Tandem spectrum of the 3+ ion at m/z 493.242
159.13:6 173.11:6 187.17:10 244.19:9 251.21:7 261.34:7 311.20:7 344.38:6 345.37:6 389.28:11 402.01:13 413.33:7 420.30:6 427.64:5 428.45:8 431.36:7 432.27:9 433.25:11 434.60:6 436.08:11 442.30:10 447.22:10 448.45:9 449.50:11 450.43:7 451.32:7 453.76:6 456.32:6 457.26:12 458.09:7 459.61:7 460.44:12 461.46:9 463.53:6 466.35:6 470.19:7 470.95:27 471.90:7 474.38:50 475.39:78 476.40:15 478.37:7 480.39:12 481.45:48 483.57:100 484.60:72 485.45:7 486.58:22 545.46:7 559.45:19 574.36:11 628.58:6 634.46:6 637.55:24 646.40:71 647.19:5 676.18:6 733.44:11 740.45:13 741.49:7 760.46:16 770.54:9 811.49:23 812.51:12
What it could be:
1. SVASTTEDQGLQNK (very strong)
Modifications: none | Share of listed intensity explained: 19% | Bond coverage: 7 of 13 | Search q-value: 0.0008 | Observed mass: 1476.704 Da
Marked peaks: y12²⁺ at 646.40, y5 at 559.45, y7²⁺ at 402.01, b9²⁺ at 460.44, y3 at 389.28, b2 at 187.17, y2-NH3 at 244.19, b11²⁺ at 545.46, y2 at 261.34, b4 at 345.37, y8²⁺ at 466.35, a2 at 159.13, b7 at 676.18

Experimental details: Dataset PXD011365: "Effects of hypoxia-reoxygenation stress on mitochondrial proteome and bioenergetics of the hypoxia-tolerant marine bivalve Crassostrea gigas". The biological source of the sample is Magallana gigas. Sample details: material: gill mitochondria. Digestion was done with trypsin. Fragmentation was carried out by CID. Low-resolution MS/MS; allow 0.5 m/z on fragment masses.